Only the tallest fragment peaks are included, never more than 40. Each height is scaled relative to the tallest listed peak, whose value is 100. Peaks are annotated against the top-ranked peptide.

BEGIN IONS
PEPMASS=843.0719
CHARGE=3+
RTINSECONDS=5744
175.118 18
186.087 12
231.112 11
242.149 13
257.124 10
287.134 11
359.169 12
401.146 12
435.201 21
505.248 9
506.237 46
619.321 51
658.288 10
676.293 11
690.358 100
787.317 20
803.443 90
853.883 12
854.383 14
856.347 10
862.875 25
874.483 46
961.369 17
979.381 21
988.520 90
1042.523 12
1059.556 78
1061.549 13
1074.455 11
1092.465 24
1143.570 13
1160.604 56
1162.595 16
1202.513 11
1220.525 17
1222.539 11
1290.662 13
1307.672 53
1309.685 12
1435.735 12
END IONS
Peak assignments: y_1 at 175.118, int AN at 186.087, int LQ at 242.149, int ANA at 257.124, y_2-17 at 287.134, b_4-18 at 401.146, y_3 at 435.201, y_4 at 506.237, y_5 at 619.321, b_6-18 at 658.288, b_6 at 676.293, y_6 at 690.358, y_7 at 803.443, b_15-18(2+) at 853.883, b_15-18(2+) isotope at 854.383, b_15(2+) at 862.875, y_8 at 874.483, b_8-18 at 961.369, b_8 at 979.381, y_9 at 988.520, y_10-17 at 1042.523, y_10 at 1059.556, b_9-18 at 1074.455, b_9 at 1092.465, y_11-17 at 1143.570, y_11 at 1160.604, b_10-18 at 1202.513, b_10 at 1220.525, y_12 at 1307.672, y_13 at 1435.735
First choice: EGMTKEEC[Propionamide]LQFTANALALAMER
Confidence: 99%
PTMs: propionamide on C8
Theoretical neutral mass: 2526.1917 Da
Backbone bonds with an ion: 14 of 21
Protein match: Proteasome subunit beta type-6 (PSMB6, P28072)
Organism: Homo sapiens
Measured neutral mass: 2526.194 Da
Residues the ladder does not order: E1-E6, E7-C8, M20-E21

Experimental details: The sample originates from Homo sapiens. Digestion was done with trypsin. How were the spectra acquired? On Q Exactive HF, using HCD.